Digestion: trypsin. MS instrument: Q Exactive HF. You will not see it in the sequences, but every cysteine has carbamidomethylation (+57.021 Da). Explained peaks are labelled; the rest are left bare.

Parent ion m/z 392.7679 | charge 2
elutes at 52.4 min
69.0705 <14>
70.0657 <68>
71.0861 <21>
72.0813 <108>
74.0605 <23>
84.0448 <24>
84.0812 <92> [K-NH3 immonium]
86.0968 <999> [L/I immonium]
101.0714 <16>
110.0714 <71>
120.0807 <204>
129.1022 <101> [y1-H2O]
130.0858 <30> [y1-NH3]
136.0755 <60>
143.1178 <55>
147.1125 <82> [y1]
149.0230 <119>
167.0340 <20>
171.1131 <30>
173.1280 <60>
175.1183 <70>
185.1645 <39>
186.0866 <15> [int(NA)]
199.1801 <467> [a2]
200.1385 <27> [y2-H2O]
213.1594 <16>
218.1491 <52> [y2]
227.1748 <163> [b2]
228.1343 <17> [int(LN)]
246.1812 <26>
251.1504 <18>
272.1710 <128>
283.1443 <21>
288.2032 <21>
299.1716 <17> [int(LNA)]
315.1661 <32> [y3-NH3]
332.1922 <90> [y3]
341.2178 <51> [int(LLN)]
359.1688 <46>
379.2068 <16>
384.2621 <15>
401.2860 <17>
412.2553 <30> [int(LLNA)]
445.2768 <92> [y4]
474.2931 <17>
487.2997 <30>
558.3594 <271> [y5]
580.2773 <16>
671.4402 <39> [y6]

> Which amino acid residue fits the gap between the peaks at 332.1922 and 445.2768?
Measured gap 113.0846 versus residue mass 113.0841: a match to leucine or isoleucine (L/I).

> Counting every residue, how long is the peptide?
7 residues long.

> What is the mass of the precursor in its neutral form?
Result 783.521 Da; calc: (m/z − 1.00728) × 2.

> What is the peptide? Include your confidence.
LLLLNAK
Confidence in the match: confident, 99%